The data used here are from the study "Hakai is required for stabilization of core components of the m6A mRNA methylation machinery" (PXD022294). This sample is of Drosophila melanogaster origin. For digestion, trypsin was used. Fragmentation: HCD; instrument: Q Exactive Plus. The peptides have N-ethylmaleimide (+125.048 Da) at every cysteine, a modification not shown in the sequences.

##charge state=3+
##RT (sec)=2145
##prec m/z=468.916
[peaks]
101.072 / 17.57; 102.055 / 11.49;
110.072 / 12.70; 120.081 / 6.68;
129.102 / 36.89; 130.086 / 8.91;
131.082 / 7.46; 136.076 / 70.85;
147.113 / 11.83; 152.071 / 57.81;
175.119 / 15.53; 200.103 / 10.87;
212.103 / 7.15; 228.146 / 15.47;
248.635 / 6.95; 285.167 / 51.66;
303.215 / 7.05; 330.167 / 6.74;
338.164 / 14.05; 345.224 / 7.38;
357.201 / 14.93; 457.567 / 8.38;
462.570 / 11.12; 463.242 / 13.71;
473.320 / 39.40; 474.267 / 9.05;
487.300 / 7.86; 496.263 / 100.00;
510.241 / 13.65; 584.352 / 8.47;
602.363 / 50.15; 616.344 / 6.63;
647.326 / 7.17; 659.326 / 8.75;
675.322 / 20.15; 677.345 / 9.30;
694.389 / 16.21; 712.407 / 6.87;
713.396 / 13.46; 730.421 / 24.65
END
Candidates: unassigned